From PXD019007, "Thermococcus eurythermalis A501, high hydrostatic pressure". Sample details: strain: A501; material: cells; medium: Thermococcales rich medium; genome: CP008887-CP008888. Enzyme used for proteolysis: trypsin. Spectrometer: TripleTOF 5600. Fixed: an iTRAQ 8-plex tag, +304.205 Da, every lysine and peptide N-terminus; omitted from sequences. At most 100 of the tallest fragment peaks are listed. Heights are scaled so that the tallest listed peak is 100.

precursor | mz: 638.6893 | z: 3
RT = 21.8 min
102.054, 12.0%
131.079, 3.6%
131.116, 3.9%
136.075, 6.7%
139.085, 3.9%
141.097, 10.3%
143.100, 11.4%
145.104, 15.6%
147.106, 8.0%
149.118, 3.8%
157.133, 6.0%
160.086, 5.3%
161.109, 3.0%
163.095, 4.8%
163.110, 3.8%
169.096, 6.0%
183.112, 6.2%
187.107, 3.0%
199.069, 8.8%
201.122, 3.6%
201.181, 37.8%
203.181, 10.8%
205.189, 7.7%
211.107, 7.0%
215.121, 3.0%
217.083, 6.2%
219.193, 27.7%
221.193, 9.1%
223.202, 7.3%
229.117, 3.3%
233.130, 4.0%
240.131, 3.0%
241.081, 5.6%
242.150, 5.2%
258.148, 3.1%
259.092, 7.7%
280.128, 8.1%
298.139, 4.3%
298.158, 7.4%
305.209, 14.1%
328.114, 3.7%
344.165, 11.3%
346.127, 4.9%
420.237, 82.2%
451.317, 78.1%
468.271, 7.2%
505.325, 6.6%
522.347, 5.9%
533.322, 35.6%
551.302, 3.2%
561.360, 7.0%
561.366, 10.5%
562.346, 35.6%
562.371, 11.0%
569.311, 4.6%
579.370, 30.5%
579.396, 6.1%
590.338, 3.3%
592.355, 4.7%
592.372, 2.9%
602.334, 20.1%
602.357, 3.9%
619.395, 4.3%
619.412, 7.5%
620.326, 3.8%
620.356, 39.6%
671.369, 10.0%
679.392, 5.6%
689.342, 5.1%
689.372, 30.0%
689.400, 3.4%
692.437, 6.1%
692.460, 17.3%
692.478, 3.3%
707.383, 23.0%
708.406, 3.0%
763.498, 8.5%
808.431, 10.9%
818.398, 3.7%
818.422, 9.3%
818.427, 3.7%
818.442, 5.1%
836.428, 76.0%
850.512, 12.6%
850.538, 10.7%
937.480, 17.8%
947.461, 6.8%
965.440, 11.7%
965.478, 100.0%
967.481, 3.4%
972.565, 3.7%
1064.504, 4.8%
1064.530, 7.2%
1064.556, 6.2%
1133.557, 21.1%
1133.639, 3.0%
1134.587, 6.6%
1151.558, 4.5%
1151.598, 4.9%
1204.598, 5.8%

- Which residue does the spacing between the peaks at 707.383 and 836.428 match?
  The interval measures 129.045 and matches glutamate (E), residue mass 129.043.

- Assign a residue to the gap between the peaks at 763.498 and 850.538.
  Observed difference: 87.040. Matching residue: serine (S). Residue mass: 87.032.

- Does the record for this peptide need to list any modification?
  Nope.

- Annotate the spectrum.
  451.317 y1 | 579.370 y2 | 692.460 y3 | 763.498 y4 | 850.538 y5 | 420.237 b1 | 533.322 b2 | 620.356 b3 | 707.383 b4 | 836.428 b5 | 965.478 b6 | 1064.530 b7 | 1151.558 b8 | 561.366 y2-H2O | 562.346 y2-NH3 | 602.334 b3-H2O | 689.372 b4-H2O | 818.422 b5-H2O | 947.461 b6-H2O | 1133.557 b8-H2O | 1204.598 b9-H2O | 505.325 a2 | 592.355 a3 | 679.392 a4 | 808.431 a5 | 937.480 a6 | 169.096 internal VS-H2O | 183.112 internal LS-H2O | 187.107 internal VS | 199.069 internal SE-H2O | 201.122 internal LS | 211.107 internal EV-H2O | 217.083 internal SE | 229.117 internal EV | 241.081 internal EE-H2O | 242.150 internal LQ | 259.092 internal EE | 102.054 immonium E

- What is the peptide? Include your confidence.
  DLSSEEVSALQK, probability 99%

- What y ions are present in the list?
  y1, y2, y3, y4 and y5.

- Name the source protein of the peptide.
  IFT52 GIFT domain-containing protein (TEU_09575, A0A097QVQ7), residues 593 to 604.

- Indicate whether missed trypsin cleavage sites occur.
  Missed cleavages: none.

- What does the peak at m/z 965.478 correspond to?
  The ion b6 accounts for m/z 965.478: the first 6 residues (DLSSEE), charge 1+.